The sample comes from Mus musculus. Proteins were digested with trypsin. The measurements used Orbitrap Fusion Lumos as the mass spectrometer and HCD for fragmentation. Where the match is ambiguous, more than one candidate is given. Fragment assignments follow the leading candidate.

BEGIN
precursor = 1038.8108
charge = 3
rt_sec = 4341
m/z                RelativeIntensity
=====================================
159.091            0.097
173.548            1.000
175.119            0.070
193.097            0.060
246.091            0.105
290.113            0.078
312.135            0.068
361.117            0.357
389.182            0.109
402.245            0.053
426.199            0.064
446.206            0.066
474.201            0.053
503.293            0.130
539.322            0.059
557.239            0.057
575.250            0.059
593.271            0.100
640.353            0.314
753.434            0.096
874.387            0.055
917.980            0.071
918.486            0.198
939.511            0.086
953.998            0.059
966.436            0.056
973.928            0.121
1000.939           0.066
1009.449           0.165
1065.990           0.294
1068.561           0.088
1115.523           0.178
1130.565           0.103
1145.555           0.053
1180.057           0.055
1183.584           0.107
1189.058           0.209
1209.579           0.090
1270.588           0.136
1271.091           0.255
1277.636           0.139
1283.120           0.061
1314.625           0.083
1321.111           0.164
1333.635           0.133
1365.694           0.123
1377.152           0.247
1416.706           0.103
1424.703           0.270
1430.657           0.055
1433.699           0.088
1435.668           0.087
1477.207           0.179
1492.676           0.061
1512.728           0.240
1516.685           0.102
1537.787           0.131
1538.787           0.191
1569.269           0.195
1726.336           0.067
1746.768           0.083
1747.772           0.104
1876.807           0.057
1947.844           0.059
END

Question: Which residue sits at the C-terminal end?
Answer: Arginine, symbol R.

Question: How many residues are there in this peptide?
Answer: Number of residues: 26.

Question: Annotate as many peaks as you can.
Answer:
* 175.12 = y1
* 402.25 = y3
* 503.29 = y4
* 640.35 = y5
* 753.43 = y6
* 939.51 = y7
* 1068.56 = y8
* 1183.58 = y9
* 1314.63 = y10
* 1516.69 = y12
* 1746.77 = y14
* 973.93 = y16++
* 1009.45 = y17++
* 1065.99 = y18++
* 1115.52 = y19++
* 1189.06 = y20++
* 1270.59 = y21++
* 1321.11 = y22++
* 246.09 = b2
* 361.12 = b3
* 474.20 = b4
* 575.25 = b5
* 1000.94 = y17-NH3++
* 1180.06 = y20-H2O++
* 557.24 = b5-H2O
* 966.44 = b8-H2O
* 446.21 = a4
* 159.09 = immonium W
* 1271.09 = y21++ isotope
* 1747.77 = y14 isotope

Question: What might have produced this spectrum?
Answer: MNDLTYFVLAAETESDMDEWIHTLNR
Confidence: 99%